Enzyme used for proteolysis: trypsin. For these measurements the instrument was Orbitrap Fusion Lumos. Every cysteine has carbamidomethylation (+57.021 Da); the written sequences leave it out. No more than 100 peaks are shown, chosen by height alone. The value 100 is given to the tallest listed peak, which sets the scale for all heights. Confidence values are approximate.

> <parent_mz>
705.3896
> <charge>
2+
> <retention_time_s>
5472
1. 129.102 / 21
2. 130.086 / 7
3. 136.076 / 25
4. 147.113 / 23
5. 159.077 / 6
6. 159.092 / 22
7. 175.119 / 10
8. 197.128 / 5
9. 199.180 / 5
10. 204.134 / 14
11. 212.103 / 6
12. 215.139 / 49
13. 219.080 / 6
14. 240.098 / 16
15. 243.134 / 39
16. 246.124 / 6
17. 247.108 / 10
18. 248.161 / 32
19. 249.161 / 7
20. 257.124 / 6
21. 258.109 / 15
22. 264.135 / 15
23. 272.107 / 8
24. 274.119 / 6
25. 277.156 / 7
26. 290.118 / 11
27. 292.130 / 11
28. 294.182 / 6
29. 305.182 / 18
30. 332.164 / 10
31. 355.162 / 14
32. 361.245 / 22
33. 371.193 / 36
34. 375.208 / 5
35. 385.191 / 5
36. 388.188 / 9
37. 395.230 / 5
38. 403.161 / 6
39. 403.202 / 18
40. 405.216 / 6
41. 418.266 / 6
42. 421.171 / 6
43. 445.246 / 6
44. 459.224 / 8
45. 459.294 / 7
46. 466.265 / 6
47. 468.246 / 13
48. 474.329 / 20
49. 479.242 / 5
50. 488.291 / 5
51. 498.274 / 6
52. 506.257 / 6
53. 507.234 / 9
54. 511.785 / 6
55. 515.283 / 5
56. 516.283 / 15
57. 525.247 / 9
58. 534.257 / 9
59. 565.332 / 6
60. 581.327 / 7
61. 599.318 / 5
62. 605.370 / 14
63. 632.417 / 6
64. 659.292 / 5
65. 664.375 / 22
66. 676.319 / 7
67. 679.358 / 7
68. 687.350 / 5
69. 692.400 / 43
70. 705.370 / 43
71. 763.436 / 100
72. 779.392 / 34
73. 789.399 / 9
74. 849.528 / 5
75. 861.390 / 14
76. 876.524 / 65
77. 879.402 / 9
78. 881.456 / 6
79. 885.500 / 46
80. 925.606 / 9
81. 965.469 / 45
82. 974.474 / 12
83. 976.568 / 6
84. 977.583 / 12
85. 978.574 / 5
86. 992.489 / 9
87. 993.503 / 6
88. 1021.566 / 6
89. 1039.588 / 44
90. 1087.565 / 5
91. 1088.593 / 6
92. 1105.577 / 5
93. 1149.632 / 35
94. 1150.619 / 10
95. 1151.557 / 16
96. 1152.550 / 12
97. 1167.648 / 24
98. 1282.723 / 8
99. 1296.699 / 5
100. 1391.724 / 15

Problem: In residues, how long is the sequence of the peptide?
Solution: 12 residues.

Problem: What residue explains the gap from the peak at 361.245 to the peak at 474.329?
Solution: Observed difference: 113.084. Matching residue: leucine or isoleucine (L/I). Residue mass: 113.084.

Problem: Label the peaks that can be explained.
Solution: y1-18 at 129.102 | y1-17 at 130.086 | imm Y at 136.076 | y1 at 147.113 | int. AS at 159.077 | a2 at 215.139 | int. SM at 219.080 | int. EQ-18 at 240.098 | b2 at 243.134 | y2 at 248.161 | int. YI-28 at 249.161 | int. EQ at 258.109 | int. QY-28 at 264.135 | int. ASM-18 at 272.107 | int. YI at 277.156 | int. ASM at 290.118 | int. QY at 292.130 | int. SML at 332.164 | y3 at 361.245 | b3 at 371.193 | int. EQY-18 at 403.161 | int. IASM at 403.202 | int. QYI at 405.216 | int. EQY at 421.171 | int. SMLL at 445.246 | y4 at 474.329 | y9-17^2 at 511.785 | b4 at 534.257 | y5 at 605.370 | y6 at 692.400 | y7 at 763.436 | y8 at 876.524 | y9 at 1039.588 | y10-18 at 1149.632 | y10-17 at 1150.619 | y10 at 1167.648 | y11 at 1296.699

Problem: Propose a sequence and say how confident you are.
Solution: IEQYIASMLLTK (prob. 99%)

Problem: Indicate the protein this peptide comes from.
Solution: Uncharacterized protein (g.23426, A0A1B6EKV8, Cuerna arida), residues 60 to 71.

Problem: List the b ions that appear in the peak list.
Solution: b2, b3 and b4.

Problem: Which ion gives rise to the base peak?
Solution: The signal at m/z 763.436 corresponds to y7, namely the last 7 residues (ASMLLTK), charge 1+.

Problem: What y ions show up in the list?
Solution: y1, y2, y3, y4, y5, y6, y7, y8, y9, y10 and y11.